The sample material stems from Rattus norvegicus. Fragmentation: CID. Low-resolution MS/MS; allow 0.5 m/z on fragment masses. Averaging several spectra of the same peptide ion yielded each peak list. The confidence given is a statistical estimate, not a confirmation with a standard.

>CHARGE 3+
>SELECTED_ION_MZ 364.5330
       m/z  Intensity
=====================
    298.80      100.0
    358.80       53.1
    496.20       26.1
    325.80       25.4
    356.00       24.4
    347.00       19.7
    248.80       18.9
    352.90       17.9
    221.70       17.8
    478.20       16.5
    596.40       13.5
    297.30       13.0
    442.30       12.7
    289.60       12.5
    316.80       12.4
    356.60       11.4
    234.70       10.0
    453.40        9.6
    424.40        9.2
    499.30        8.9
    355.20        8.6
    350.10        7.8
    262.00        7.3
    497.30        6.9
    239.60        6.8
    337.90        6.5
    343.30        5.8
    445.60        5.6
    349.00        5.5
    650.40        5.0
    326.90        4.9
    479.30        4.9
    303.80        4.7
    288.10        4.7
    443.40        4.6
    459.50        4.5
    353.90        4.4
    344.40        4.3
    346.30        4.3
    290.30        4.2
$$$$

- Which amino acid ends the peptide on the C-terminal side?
  The residue is lysine (K).

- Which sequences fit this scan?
  SVHTAPGPTPK, very strong

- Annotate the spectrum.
  221.70: y4^2
248.80: b5^2
297.30: b6^2
298.80: y6^2
316.80: b7-18^2
358.80: precursor-18^3
442.30: y4
443.40: y4 13C
453.40: y9^2
496.20: b5
497.30: b5 13C
499.30: y5
596.40: y6

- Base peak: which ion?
  At m/z 298.80 the ion is y6^2, which denotes the last 6 residues (PGPTPK), charge 2+.

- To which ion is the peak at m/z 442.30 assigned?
  That peak, m/z 442.30, is y4: the last 4 residues (PTPK), charge 1+.

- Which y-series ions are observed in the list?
  y4, y5, y6 and y9.